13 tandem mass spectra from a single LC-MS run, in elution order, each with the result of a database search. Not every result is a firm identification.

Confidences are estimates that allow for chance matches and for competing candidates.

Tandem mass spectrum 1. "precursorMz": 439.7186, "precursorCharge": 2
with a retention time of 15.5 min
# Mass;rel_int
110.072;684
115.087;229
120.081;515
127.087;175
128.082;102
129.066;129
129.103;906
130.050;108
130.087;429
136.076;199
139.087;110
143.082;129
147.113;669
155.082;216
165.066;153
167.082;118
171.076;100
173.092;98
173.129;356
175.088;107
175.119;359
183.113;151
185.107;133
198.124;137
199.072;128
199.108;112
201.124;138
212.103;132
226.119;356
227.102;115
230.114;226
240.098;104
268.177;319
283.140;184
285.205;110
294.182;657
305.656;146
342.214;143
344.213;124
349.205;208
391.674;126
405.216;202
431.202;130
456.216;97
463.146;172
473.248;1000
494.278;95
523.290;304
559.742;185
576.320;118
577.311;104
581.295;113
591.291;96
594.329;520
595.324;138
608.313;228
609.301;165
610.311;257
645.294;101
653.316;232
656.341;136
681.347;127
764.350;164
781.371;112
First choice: PQTEEFK
Match probability: 98%
Precursor error: +5.1 ppm
Share of listed intensity explained: 31%
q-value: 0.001
Species: Homo sapiens
Termini: one end was not made by the enzyme
Matched peaks:
- 120.08: imm. F
- 129.10: y1-H2O
- 130.09: y1-NH3
- 147.11: y1
- 198.12: a2
- 226.12: b2
- 294.18: y2
- 405.22: y3-H2O
- 431.20: precursor-NH3^2
- 653.32: y5
- 764.35: y6-NH3
- 781.37: y6

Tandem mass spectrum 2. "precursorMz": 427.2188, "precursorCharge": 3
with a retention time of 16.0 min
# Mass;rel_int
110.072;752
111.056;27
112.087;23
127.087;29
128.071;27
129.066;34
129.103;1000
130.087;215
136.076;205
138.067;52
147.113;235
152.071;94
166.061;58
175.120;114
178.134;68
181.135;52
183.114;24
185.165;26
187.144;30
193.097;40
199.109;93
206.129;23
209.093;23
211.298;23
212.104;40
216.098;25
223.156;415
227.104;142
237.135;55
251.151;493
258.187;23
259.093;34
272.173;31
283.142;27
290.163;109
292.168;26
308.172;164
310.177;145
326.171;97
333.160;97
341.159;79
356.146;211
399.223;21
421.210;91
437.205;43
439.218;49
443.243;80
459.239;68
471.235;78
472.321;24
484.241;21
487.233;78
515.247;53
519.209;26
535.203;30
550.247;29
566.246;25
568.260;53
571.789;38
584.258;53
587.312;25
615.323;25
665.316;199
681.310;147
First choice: HLGYKP(+15.99)EEYK
Match probability: 65%
Matched peaks:
- 110.07: imm. H
- 129.10: y1-H2O
- 130.09: y1-NH3
- 136.08: imm. Y
- 147.11: y1
- 223.16: a2
- 251.15: b2
- 259.09: int(EE)
- 290.16: b3-H2O
- 292.17: y2-H2O
- 308.17: b3
- 310.18: y2
- 341.16: y5^2
- 421.21: b7^2
- 439.22: y3
- 443.24: a4
- 471.24: b4
- 515.25: y8^2
- 535.20: int(P(+15.99)EEY)
- 550.25: y4-H2O
- 568.26: y4
- 571.79: y9^2
- 681.31: y5

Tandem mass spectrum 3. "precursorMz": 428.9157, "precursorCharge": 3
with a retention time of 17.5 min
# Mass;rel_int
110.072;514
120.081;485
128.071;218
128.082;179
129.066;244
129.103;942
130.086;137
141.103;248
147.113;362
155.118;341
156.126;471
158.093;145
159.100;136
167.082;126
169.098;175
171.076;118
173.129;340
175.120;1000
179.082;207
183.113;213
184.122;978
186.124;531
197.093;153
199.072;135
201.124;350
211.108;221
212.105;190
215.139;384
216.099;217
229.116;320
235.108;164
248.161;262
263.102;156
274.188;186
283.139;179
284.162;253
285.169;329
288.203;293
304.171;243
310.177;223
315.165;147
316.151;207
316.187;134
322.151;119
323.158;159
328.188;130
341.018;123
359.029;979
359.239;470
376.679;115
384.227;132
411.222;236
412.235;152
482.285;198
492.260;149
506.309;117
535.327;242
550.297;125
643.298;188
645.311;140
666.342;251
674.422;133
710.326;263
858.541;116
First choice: TNPNAIK(+57.02)TIQK
Match probability: 30%
Matched peaks:
- 129.10: y1-H2O
- 130.09: y1-NH3
- 147.11: y1
- 199.07: b2-NH3
- 216.10: b2
- 535.33: y9^2
- 674.42: y5
- 858.54: y7

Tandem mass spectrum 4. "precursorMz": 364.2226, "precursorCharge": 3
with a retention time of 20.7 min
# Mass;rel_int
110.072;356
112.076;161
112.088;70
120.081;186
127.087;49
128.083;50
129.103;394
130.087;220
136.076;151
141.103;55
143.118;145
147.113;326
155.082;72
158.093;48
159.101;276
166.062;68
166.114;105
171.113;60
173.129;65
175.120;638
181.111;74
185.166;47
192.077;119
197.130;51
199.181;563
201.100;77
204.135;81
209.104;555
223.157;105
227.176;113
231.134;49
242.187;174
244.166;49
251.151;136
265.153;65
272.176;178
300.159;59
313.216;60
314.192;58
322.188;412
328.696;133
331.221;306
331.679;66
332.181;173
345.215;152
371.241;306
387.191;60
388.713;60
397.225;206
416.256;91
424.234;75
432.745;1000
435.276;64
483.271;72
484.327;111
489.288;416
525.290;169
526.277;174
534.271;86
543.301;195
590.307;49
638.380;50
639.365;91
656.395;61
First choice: LIAHLPDRR
Match probability: 99%
Precursor error: +4.8 ppm
Share of listed intensity explained: 58%
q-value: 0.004
Species: Homo sapiens
Termini: one end was not made by the enzyme
Matched peaks:
- 110.07: imm. H
- 112.09: imm. R-NH3
- 158.09: y1-NH3
- 166.11: y2^2
- 175.12: y1
- 181.11: int(AH-CO)
- 199.18: a2
- 209.10: int(AH)
- 223.16: int(HL-CO)
- 227.18: b2
- 251.15: int(HL)
- 265.15: y6^3
- 314.19: y2-NH3
- 322.19: int(IAH)
- 328.70: y5^2
- 331.22: y2
- 388.71: y6-NH3^2
- 397.23: y6^2
- 424.23: y7-NH3^2
- 432.75: y7^2
- 435.28: b4
- 489.29: y8^2
- 525.29: y4-H2O
- 526.28: y4-NH3
- 543.30: y4
- 638.38: y5-H2O
- 639.37: y5-NH3

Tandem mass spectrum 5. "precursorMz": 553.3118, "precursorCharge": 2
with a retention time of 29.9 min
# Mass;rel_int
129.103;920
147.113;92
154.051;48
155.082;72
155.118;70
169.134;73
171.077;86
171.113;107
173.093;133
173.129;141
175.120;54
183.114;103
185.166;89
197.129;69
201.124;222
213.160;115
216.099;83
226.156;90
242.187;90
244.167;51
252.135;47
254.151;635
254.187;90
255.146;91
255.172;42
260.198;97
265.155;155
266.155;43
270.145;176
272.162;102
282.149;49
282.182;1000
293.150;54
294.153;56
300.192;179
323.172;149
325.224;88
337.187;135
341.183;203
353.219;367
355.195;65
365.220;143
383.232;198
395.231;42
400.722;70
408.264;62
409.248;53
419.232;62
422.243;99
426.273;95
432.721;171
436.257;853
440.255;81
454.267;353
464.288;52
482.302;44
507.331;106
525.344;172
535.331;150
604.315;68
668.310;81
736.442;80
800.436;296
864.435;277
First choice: IKPVLMM(+31.99)NK
Match probability: 15%
Close rivals: IKPVLM(+31.99)MNK, probability 10%
Localization is not certain.
Matched peaks, taking the likeliest candidate:
- 129.10: y1-H2O
- 147.11: y1
- 242.19: b2
- 432.72: y7^2
- 668.31: y5
- 864.44: y7

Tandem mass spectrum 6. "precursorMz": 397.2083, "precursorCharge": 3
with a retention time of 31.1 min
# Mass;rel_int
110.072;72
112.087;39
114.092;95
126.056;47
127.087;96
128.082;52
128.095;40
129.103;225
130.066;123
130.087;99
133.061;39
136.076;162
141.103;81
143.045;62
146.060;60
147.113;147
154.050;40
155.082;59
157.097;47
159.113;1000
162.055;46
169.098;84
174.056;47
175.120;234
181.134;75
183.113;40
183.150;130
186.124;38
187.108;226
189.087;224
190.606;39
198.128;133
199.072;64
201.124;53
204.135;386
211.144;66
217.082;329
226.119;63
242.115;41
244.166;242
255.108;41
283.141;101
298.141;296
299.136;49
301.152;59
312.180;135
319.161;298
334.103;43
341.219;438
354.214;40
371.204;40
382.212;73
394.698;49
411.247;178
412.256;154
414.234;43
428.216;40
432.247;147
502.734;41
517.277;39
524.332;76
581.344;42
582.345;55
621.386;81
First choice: GPQVYTMAPPK isolated at M+1
Match probability: 99%
Share of listed intensity explained: 24%
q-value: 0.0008
Matched peaks:
- 127.09: a2
- 129.10: y1-H2O
- 130.09: y1-NH3
- 136.08: imm. Y
- 147.11: y1
- 155.08: b2
- 244.17: y2
- 283.14: b3
- 341.22: y3
- 354.21: a4
- 382.21: b4
- 412.26: y4

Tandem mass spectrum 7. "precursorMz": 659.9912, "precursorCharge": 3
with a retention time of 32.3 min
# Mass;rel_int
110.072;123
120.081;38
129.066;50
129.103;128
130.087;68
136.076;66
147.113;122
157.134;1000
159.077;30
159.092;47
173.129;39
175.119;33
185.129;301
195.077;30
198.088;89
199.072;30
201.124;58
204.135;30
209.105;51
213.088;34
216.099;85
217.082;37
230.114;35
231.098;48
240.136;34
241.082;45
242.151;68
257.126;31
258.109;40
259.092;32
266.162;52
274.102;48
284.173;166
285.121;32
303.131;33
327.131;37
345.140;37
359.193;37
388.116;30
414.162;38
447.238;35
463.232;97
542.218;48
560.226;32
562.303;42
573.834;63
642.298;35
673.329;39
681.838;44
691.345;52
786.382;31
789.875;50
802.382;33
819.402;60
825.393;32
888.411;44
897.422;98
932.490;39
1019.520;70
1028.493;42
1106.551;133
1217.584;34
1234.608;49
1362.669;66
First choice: no peptide assigned

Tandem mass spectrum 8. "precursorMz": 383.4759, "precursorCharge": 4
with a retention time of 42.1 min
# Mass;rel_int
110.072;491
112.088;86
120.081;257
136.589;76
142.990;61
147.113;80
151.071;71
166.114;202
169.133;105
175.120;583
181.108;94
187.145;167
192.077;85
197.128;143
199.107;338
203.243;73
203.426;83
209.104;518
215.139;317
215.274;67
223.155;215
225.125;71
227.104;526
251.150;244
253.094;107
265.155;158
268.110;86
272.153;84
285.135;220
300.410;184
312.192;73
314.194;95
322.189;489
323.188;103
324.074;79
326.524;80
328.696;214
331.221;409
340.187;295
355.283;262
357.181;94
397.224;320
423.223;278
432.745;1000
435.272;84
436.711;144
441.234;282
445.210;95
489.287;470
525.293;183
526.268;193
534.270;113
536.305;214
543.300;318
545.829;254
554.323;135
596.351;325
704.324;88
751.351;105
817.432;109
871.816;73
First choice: PELTLIAHLPDRR
Match probability: 99%
Precursor error: +4.4 ppm
Share of listed intensity explained: 77%
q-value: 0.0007
Species: Homo sapiens
Termini: one end was not made by the enzyme
Matched peaks:
- 110.07: imm. H
- 112.09: imm. R-NH3
- 166.11: y2^2
- 175.12: y1
- 181.11: int(AH-CO)
- 187.15: int(LT-CO)
- 197.13: int(LT-H2O)
- 199.11: a2
- 209.10: int(AH)
- 215.14: int(LT)
- 223.16: int(HL-CO)
- 227.10: b2
- 251.15: int(HL)
- 265.16: y6^3
- 272.15: y4^2
- 312.19: a3
- 314.19: y2-NH3
- 322.19: int(IAH)
- 326.52: y8^3
- 328.70: y5^2
- 331.22: y2
- 340.19: b3
- 397.22: y6^2
- 423.22: b4-H2O
- 432.75: y7^2
- 435.27: int(LIAH)
- 441.23: b4
- 489.29: y8^2
- 525.29: y4-H2O
- 526.27: y4-NH3
- 536.31: b5-H2O
- 543.30: y4
- 545.83: y9^2
- 554.32: b5
- 596.35: y10^2

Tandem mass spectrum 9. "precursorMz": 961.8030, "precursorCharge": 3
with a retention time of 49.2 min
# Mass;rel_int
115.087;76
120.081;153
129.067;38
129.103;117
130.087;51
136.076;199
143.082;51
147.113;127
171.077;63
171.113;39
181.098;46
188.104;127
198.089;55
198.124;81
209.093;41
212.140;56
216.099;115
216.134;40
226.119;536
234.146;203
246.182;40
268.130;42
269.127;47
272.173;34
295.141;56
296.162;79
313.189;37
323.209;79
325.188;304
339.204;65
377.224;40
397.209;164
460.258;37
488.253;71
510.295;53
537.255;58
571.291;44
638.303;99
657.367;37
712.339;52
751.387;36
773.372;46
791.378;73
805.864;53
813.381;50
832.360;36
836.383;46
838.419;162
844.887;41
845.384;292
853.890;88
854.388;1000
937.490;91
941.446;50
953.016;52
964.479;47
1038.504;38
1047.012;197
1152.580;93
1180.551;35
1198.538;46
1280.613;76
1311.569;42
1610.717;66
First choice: PQVYTMAPPKEEMTQSQVSITC(+57.02)MVK
Match probability: 99%
Precursor error: +6.4 ppm
Share of listed intensity explained: 48%
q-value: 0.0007
Termini: one end was not made by the enzyme
Matched peaks:
- 129.10: y1-H2O
- 130.09: y1-NH3
- 136.08: imm. Y
- 147.11: y1
- 188.10: int(QS-CO)
- 198.09: int(QS-H2O)
- 198.12: a2
- 209.09: b2-NH3
- 216.10: int(QS)
- 226.12: b2
- 246.18: y2
- 323.21: int(PPK)
- 325.19: b3
- 377.22: y3
- 460.26: a4
- 488.25: b4
- 537.26: y4
- 571.29: b5-H2O
- 638.30: y5
- 712.34: int(PPKEEM)
- 751.39: y6
- 773.37: b7-H2O
- 791.38: b7
- 838.42: y7
- 937.49: y8
- 941.45: y16-NH3^2
- 1038.50: y18-NH3^2
- 1047.01: y18^2
- 1152.58: y10

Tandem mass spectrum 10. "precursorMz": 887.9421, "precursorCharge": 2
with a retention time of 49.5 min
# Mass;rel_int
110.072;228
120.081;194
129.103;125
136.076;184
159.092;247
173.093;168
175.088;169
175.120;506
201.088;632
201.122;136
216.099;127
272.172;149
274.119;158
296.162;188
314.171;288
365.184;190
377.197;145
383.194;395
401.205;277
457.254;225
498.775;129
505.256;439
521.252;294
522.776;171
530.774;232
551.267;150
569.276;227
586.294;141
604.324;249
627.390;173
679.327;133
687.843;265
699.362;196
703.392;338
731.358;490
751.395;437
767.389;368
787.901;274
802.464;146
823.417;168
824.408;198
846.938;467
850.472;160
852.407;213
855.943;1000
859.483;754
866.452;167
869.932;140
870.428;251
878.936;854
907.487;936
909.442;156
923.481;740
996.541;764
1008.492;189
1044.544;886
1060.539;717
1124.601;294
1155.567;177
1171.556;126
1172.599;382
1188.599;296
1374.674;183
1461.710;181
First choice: EALSW(+15.99)QHGVFVGAAMR
Match probability: 40%
Close rivals: EALSWQHGVFVGAAM(+15.99)R, probability 35%; EALSWQH(+15.99)GVFVGAAMR, probability 20%
Localization is not certain.
Species: Homo sapiens
Matched peaks, taking the likeliest candidate:
- 110.07: imm. H
- 120.08: imm. F
- 159.09: imm. W
- 173.09: a2
- 175.12: y1
- 201.09: b2
- 201.12: int(LS)
- 296.16: b3-H2O
- 314.17: b3
- 377.20: y3
- 383.19: b4-H2O
- 401.21: b4
- 505.26: y5
- 522.78: y10^2
- 604.32: y6
- 679.33: y12-NH3^2
- 687.84: y12^2
- 731.36: y13^2
- 751.40: y7
- 787.90: y14^2
- 823.42: y15^2
- 878.94: precursor-H2O^2
- 907.49: y9
- 1044.54: y10
- 1155.57: y11-NH3
- 1171.56: b10
- 1172.60: y11
- 1374.67: y12
- 1461.71: y13

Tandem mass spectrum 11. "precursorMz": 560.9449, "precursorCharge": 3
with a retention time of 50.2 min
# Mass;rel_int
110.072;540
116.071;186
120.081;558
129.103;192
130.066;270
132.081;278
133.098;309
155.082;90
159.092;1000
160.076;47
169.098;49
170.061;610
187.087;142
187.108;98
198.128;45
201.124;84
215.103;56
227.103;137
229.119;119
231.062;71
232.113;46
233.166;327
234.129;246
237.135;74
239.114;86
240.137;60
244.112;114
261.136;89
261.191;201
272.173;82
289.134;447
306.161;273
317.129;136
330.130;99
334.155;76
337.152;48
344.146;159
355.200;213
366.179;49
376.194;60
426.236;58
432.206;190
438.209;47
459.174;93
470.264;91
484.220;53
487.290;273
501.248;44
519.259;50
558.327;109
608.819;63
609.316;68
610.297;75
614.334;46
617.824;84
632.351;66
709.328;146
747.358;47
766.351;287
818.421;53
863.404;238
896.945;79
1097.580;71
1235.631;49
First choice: EGK(+57.02)FLWPGFGENSR
Match probability: 25%
Close rivals: (+57.02)-EGKFLWPGFGENSR, probability 5%
Localization is not certain.
Matched peaks, taking the likeliest candidate:
- 120.08: imm. F
- 159.09: imm. W
- 376.19: y3
- 432.21: y8^2
- 501.25: b4-H2O
- 519.26: b4
- 614.33: b5-H2O
- 709.33: y6
- 766.35: y7
- 818.42: b6
- 863.40: y8

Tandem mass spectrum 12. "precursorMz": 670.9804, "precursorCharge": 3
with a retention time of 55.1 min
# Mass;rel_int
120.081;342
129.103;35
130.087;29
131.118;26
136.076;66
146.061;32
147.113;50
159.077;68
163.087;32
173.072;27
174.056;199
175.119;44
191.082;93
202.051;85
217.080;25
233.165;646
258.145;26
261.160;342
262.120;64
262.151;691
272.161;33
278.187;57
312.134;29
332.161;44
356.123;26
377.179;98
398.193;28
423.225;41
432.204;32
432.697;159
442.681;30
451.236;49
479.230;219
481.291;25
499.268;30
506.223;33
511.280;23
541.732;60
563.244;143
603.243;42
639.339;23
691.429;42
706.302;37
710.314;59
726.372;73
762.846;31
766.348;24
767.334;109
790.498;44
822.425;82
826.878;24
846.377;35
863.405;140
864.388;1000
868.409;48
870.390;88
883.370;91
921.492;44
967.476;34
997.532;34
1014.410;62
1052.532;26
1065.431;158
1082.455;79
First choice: no reliable match

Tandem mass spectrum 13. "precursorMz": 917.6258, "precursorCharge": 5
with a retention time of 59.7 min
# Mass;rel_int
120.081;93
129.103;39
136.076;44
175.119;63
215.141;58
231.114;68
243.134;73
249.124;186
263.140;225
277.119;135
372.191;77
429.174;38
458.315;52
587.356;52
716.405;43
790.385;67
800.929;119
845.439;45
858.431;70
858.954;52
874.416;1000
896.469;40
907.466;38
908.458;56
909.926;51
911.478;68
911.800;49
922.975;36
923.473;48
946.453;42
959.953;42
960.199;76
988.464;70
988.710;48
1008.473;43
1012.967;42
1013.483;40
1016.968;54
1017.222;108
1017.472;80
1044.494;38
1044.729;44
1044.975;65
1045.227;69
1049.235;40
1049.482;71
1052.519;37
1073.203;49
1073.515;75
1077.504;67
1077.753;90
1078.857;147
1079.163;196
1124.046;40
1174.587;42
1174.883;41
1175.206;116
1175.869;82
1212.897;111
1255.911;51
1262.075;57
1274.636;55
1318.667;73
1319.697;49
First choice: EFLENNAELC(+57.02)QPDHIHIC(+57.02)DGSEEEN(+0.98)GRLLGQMEEEGILR isolated at M+2
Match probability: 80%
Close rivals: EFLENNAELC(+57.02)QPDHIHIC(+57.02)DGSEEENGRLLGQMEEEGILR isolated at M+3, probability 5%
The extra dalton could be deamidation or an isotope peak.
Species: Homo sapiens
Matched peaks, taking the likeliest candidate:
- 120.08: imm. F
- 175.12: y1
- 249.12: a2
- 277.12: b2
- 372.19: b3-H2O
- 429.17: int(ENNA)
- 458.32: y4
- 587.36: y5
- 716.41: y6
- 800.93: y14^2
- 845.44: y7
- 858.43: y15^2
- 922.98: y16^2
- 923.47: y16^2 13C
- 1078.86: y28^3
- 1124.05: y20^2
- 1174.88: y30^3
- 1274.64: y11

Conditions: Biological source: Homo sapiens. Protease: trypsin. Acquisition details: instrument Q Exactive, fragmentation HCD.